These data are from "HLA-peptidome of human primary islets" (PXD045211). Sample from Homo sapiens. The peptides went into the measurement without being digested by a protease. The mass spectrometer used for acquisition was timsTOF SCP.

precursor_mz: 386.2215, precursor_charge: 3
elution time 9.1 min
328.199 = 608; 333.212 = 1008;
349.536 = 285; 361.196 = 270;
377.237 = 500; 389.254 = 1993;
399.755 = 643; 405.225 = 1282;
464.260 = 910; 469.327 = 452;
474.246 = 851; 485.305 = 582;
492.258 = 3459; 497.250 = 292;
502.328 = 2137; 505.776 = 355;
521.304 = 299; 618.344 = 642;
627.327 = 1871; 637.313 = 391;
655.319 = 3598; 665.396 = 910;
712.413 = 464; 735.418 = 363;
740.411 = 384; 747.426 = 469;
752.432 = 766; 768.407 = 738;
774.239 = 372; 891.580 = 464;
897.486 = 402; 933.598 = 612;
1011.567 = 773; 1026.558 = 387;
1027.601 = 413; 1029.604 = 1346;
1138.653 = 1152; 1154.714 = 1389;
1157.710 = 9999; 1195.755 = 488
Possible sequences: {"RTFSYIKNK": "99%"}
Precursor error: +2.3 ppm
Intensity explained: 48%
From protein: A-kinase anchor protein 13 (AKAP13, Q12802)
Organism: Homo sapiens
Residues the ladder does not order: R1-F3, K7-N8
Fragment annotation: 389.254 (y3), 502.328 (y4), 665.396 (y5), 752.432 (y6), 405.225 (b3), 492.258 (b4), 655.319 (b5), 768.407 (b6), 505.776 (b8²⁺), 485.305 (y4-NH3), 735.418 (y6-NH3), 474.246 (b4-H2O), 637.313 (b5-H2O), 377.237 (a3), 464.260 (a4), 627.327 (a5), 740.411 (a6)
Apparently also in the isolation window: RLAKADGIVSK (3+, m/z 386.57): 333.212 (y3), 469.327 (b4), 618.344 (y6), 712.413 (b7)